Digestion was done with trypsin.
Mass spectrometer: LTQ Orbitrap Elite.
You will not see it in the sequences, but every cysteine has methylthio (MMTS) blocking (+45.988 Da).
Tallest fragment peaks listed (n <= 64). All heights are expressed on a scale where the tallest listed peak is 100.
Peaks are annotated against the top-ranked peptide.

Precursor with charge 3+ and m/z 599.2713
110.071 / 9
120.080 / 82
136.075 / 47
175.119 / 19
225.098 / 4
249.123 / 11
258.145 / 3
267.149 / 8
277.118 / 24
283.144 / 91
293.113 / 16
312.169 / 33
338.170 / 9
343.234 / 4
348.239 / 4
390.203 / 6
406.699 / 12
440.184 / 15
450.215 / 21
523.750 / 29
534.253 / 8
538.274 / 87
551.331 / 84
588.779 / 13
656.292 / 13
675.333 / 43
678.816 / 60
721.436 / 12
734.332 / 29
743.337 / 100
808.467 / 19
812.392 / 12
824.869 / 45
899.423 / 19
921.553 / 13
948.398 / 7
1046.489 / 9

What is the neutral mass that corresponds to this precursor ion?
Using (m/z − 1.00728) × 3, the mass is 1794.792 Da.

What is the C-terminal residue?
Arginine (R).

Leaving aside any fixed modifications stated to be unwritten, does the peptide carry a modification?
Negative.

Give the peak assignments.
175.119 y1, 538.274 y4, 675.333 y5, 338.170 y5²⁺, 812.392 y6, 406.699 y6²⁺, 899.423 y7, 450.215 y7²⁺, 1046.489 y8, 523.750 y8²⁺, 678.816 y10²⁺, 743.337 y11²⁺, 824.869 y12²⁺, 440.184 b3, 734.332 y11-H2O²⁺, 283.144 a2, 225.098 int. SH, 293.113 int. YE, 110.071 immonium H, 120.080 immonium F, 136.075 immonium Y

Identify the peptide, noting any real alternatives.
* FYEYFFSHHPEHR [99%]

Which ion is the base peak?
The identity of the m/z 743.337 peak is y11²⁺: the last 11 residues (EYFFSHHPEHR), charge 2+.

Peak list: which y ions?
y1, y4, y5, y6, y7, y8, y10, y11 and y12.

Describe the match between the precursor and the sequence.
We calculate m/z 599.2707, so the error is +1.0 ppm.